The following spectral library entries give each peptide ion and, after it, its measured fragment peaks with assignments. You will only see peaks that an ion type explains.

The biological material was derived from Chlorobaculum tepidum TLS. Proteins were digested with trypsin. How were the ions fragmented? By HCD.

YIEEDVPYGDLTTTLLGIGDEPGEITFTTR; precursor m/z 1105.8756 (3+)
187.144 36 int LT-CO
197.128 44 int VP
215.139 45 int LT
233.128 48 int PY-CO
243.133 74 int IE
245.077 56 int ED
249.159 306 a(2)
259.093 40 int EE
261.123 46 int PY
276.167 41 y(2)
277.154 147 b(2)
284.124 112 int EPG
286.139 65 int GDL
343.162 44 int GIGD
356.108 97 int EED-H2O
374.119 53 int EED
377.214 107 y(3)
397.207 45 int PGEI
406.197 95 b(3)
433.171 229 int PYGD
473.188 66 int EEDV
487.204 40 int IEED
511.269 68 y(9)(2+)
524.282 87 y(4)
535.242 54 b(4)
546.256 94 int PYGDL
625.330 153 y(5)
632.256 43 b(5)-H2O
647.302 66 int PYGDLT
650.265 113 b(5)
721.340 60 a(6)
738.414 163 y(6)
749.335 191 b(6)
924.479 86 y(8)
1004.502 40 y(9)-NH3
1021.530 999 y(9)
1132.572 110 y(10)-H2O
1150.573 340 y(10)
1265.598 217 y(11)
1322.621 711 y(12)
1435.710 89 y(13)
1492.725 397 y(14)
1605.811 94 y(15)
1606.806 105 y(15) isotope
How sure: 0.99

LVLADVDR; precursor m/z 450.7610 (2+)
185.165 735 a(2)
213.160 279 b(2)
273.119 57 y(2)-NH3
300.155 85 int LAD
389.214 310 y(3)
504.241 205 y(4)
575.278 347 y(5)
688.361 999 y(6)
787.430 104 y(7)
How sure: 0.99